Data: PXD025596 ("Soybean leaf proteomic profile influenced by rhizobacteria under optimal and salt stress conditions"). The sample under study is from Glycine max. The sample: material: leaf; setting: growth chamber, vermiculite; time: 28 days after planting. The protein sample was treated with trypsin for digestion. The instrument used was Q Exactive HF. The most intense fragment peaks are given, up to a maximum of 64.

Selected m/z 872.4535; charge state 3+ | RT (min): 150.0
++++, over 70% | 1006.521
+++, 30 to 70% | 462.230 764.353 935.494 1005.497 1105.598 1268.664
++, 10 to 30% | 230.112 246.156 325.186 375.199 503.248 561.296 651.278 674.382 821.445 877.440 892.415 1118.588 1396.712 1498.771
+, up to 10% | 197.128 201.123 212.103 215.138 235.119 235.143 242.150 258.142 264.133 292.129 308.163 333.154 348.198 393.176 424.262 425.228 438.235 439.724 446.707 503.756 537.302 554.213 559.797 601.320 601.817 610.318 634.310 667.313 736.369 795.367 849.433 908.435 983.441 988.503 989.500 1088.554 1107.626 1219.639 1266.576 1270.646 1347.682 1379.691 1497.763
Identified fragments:
246.156 → y2
375.199 → y3
462.230 → y4
561.296 → y5
674.382 → y6
821.445 → y7
935.494 → y8
1006.521 → y9
1105.598 → y10
1268.664 → y11
1396.712 → y12
1497.763 → y13
348.198 → b3
764.353 → b7
877.440 → b8
1005.497 → b9
503.248 → b9++
1118.588 → b10
559.797 → b10++
1219.639 → b11
610.318 → b11++
1347.682 → b12
988.503 → y9-H2O
989.500 → y9-NH3
1088.554 → y10-NH3
1379.691 → y12-NH3
601.320 → b11-H2O++
197.128 → internal IT-H2O
212.103 → internal TQ-H2O
215.138 → internal IT
230.112 → internal TQ
235.119 → internal PH
242.150 → internal IQ
264.133 → internal QY-CO
292.129 → internal QY
333.154 → internal ANF
393.176 → internal TQY
601.817 → b11-H2O++ isotope
1498.771 → y13 isotope
Suggested sequence: IPHTEDAIQITQYVANFLVSEAR (0.99)
Formula: C117H183N31O37
Monoisotopic mass: 2614.3391 Da
Intensity explained: 83%
Backbone bonds with an ion: 16 of 22
Protein: folate gamma-glutamyl hydrolase (LOC100796947, I1M2Y6)
Position in protein: 280-302
Protein's organism: Glycine max
Observed mass: 2614.339 Da
Order not fixed by the main ion series: I1-H3, T4-A7, A22-R23